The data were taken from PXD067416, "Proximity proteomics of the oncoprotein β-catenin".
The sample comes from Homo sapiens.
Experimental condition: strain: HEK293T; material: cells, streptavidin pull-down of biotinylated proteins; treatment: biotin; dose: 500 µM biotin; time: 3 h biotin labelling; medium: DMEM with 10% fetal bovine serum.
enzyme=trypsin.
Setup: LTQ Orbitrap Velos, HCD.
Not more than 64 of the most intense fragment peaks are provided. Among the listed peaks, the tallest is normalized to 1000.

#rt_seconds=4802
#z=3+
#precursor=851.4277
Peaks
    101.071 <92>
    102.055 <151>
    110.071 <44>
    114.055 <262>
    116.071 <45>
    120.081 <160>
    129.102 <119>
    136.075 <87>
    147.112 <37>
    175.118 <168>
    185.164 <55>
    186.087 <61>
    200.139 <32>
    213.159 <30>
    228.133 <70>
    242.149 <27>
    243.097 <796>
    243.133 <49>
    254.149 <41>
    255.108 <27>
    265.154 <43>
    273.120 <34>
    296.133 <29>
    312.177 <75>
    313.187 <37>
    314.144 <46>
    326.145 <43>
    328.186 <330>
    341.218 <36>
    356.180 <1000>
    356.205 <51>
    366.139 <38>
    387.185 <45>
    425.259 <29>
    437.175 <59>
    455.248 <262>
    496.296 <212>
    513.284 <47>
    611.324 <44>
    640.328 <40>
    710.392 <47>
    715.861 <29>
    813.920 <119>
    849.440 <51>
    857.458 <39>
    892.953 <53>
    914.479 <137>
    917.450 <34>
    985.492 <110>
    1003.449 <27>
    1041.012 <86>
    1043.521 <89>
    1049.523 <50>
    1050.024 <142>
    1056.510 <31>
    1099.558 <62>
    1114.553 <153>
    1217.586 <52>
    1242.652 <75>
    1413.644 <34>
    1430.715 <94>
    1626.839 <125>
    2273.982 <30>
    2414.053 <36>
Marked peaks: y1 +R 175.118; y2 +H 312.177; y3 +L 425.259; y4 +A 496.296; y5 +D 611.324; y6 +V 710.392; y7 +F 857.458; y8 +G 914.479; y9 +E 1043.521; y10 +A 1114.553; y11 +K 1242.652; y13 +GM 1430.715; y13^2+ 715.861; y15 +PV 1626.839; y15^2+ 813.920; y16^2+ +A 849.440; y17^2+ +S 892.953; y19^2+ +GQ 985.492; y20^2+ +Q 1049.523; b1 +[Acetyl]-A 114.055; b2 +E 243.097; b3 +L 356.180; b4 +V 455.248; b6 +QG 640.328; y20-NH3^2+ 1041.012; a3 328.186; internal LV-CO 185.164; internal QG 186.087; internal KA 200.139; internal LV 213.159; internal VQ 228.133; internal EL 243.133; internal PVG 254.149; internal GQS-H2O 255.108; internal GQS 273.120; internal QGQ 314.144; internal LVQ 341.218; internal PVGMK 513.284; Imm-Q 101.071; Imm-E 102.055; Imm-H 110.071; Imm-F 120.081
Match: [Acetyl]-AELVQGQSAPVGMKAEGFVDALHR (prob. 90%)
Mods: acetylation on the N-terminus; Formula: C111H178N32O35S; Calculated monoisotopic mass: 2551.2853 Da; Mass error: -9.4 ppm; Backbone bonds with an ion: 21 of 23; Protein match: Far upstream element-binding protein 3 (FUBP3, Q96I24); Residues: 2-25; Observed mass: 2551.261 Da; Order not fixed by the main ion series: P10-V11, G12-M13